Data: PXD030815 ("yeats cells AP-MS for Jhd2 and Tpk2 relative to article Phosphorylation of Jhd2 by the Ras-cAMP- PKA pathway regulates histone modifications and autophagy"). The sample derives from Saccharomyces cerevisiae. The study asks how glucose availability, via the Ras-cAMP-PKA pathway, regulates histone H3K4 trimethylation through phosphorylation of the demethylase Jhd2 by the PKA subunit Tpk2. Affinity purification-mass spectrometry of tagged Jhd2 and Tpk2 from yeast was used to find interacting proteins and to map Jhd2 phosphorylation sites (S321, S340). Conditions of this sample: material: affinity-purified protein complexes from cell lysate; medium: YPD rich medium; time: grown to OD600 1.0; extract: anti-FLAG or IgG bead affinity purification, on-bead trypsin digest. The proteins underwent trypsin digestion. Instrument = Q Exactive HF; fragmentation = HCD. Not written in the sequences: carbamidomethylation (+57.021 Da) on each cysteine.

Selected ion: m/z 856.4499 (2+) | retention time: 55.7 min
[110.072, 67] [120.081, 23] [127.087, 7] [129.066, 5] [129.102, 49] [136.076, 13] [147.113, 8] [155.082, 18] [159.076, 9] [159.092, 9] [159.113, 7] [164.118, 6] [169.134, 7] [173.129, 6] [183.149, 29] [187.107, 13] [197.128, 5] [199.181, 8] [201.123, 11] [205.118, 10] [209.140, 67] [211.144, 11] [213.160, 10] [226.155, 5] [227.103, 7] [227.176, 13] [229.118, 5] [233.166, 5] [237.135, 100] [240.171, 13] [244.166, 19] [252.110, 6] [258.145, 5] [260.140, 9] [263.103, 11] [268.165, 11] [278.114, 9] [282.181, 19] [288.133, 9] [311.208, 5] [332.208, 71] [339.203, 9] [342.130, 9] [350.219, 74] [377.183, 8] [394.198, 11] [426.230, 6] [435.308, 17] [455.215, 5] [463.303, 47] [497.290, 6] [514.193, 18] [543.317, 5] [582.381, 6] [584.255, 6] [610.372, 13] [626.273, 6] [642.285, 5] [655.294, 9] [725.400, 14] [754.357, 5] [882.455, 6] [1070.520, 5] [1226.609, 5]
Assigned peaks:
159.092,Imm-W
187.107,y2-18
205.118,y2
258.145,y3-18
260.140,a2
288.133,b2
543.317,y6
1070.520,b9
1226.609,b11
Candidate peptides: {"TWKPEDLEAVGPIASV": 0.65, "none of these": 0.35}
Observed mass: 1710.885 Da